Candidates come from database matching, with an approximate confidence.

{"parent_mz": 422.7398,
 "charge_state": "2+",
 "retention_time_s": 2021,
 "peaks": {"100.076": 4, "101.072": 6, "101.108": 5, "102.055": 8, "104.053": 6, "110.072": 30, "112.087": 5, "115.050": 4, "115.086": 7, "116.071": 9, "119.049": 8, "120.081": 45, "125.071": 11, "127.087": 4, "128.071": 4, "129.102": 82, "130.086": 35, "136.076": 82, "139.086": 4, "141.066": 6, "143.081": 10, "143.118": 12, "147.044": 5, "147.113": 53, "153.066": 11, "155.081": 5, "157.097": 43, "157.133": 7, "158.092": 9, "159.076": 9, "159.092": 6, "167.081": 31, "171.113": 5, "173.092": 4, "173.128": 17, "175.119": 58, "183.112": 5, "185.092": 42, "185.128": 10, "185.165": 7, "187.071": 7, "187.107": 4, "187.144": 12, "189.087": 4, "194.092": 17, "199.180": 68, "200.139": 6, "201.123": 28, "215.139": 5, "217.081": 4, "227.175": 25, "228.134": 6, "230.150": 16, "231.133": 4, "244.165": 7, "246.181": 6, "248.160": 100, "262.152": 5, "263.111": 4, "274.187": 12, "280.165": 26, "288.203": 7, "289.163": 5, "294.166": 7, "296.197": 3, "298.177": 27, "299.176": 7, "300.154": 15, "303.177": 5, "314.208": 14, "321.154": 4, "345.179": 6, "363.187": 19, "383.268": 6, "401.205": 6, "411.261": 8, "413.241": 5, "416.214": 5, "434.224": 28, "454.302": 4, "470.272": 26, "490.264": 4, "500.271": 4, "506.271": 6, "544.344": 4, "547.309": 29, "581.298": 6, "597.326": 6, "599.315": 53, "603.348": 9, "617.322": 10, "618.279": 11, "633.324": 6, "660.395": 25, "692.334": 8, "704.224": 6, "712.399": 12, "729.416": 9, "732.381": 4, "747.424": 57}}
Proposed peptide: PSLLADTK
Confidence in the match: probable
Not ruled out: none close
PTMs: none | Chemical formula: C37H65N9O13 | Theoretical neutral mass: 843.4702 Da | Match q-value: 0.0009 | Protein match: Pre-mRNA-processing-splicing factor 8 (Prp8, A1Z8U0) | Protein positions: 1702-1709 | Species: Drosophila melanogaster | Stretches of unproven order: none
Peak annotations: 101.108 (Imm-K) | 129.102 (y1-H2O) | 130.086 (y1-NH3) | 147.113 (y1) | 157.097 (a2) | 167.081 (b2-H2O) | 185.092 (b2) | 230.150 (y2-H2O) | 231.133 (y2-NH3) | 248.160 (y2) | 280.165 (b3-H2O) | 296.197 (internal SLL-H2O) | 298.177 (b3) | 300.154 (internal LAD) | 314.208 (internal SLL) | 345.179 (y3-H2O) | 363.187 (y3) | 383.268 (a4) | 401.205 (internal LADT) | 411.261 (b4) | 413.241 (internal LLAD) | 416.214 (y4-H2O) | 434.224 (y4) | 547.309 (y5) | 597.326 (b6) | 660.395 (y6) | 729.416 (y7-H2O) | 747.424 (y7)

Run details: Sample source (organism): Drosophila melanogaster. Digestion protease: trypsin. Fragmentation: HCD; instrument: Q Exactive.